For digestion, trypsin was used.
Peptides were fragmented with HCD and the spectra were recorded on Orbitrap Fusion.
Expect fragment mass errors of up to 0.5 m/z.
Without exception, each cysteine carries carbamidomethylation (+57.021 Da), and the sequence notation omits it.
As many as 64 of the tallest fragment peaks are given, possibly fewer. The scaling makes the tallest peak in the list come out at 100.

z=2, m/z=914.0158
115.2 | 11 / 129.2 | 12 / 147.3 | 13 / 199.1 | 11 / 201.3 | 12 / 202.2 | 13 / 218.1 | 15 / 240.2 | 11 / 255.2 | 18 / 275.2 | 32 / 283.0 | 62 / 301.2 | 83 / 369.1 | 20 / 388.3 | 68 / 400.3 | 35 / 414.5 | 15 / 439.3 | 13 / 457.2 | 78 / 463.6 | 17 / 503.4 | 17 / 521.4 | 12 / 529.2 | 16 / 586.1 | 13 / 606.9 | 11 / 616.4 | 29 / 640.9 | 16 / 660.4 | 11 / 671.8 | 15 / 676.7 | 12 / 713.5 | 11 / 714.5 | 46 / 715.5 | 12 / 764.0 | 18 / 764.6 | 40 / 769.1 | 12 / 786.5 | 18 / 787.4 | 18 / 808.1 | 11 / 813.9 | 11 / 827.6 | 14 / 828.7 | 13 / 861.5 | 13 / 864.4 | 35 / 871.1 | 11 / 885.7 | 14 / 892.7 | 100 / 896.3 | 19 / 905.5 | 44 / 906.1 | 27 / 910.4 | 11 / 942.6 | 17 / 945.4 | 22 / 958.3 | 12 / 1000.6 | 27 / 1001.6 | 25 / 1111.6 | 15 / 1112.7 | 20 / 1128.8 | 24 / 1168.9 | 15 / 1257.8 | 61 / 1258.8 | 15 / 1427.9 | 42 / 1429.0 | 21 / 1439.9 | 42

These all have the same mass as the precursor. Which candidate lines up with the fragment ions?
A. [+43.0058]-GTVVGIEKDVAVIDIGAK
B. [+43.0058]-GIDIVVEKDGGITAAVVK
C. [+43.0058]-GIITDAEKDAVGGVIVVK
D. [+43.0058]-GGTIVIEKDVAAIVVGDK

A; [+43.0058]-GTVVGIEKDVAVIDIGAK. The b and y ion matches total 26 for A, 3 for B, 6 for C and 4 for D.

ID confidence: probable, 85%
Assignments: 147.3 = y1; 201.3 = y2-NH3; 202.2 = b2; 218.1 = y2; 275.2 = y3; 301.2 = b3; 388.3 = y4; 400.3 = b4; 439.3 = b5-H2O; 457.2 = b5; 503.4 = y5; 521.4 = b10²⁺; 616.4 = y6; 714.5 = y14²⁺; 715.5 = y7; 764.0 = y15²⁺; 786.5 = y8; 827.6 = b8; 864.4 = y17²⁺; 885.7 = y9; 905.5 = parent-H2O²⁺; 942.6 = b9; 1000.6 = y10; 1112.7 = b11; 1128.8 = y11; 1257.8 = y12; 1258.8 = y12 isotope; 1427.9 = y14; 1429.0 = y14 isotope; 1439.9 = b14